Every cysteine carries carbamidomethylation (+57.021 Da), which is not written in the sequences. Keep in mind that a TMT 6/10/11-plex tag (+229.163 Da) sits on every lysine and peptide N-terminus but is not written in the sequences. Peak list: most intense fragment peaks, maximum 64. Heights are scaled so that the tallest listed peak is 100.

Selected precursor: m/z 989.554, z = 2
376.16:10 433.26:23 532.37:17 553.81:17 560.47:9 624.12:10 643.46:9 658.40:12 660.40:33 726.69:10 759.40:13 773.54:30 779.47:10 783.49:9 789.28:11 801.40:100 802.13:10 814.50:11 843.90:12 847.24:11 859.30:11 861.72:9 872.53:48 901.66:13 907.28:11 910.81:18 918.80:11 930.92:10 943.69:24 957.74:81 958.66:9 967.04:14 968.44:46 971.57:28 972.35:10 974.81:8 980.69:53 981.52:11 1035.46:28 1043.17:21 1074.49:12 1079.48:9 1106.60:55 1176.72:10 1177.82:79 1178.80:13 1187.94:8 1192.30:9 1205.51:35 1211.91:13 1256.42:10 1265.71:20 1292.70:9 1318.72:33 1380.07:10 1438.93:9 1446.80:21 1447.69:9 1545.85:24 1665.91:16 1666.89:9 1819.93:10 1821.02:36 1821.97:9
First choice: GPGGTSDAYAVIQVGK
ID confidence: firm
Modifications: only the fixed ones; Formula: C82[13C]8H146N20[15N]2O27; Explained intensity: 53%; Protein's organism: Homo sapiens
Ion assignments:
- 376.16: y1
- 433.26: y2
- 532.37: y3
- 553.81: y8^2
- 643.46: y4-NH3
- 658.40: a6
- 660.40: y4
- 773.54: y5
- 783.49: b7-H2O
- 801.40: b7
- 872.53: y6 or b8
- 943.69: y7
- 980.69: p-H2O^2
- 1035.46: b9
- 1106.60: y8 or b10
- 1177.82: y9
- 1178.80: y9 iso1
- 1205.51: b11
- 1292.70: y10
- 1318.72: b12
- 1446.80: b13
- 1447.69: b13 iso1
- 1545.85: b14

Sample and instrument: In terms of species, the sample is from Homo sapiens. Digest: trypsin. The instrument was Orbitrap Fusion, and the fragmentation method was CID. MS2 resolution: low (0.5 m/z tolerance).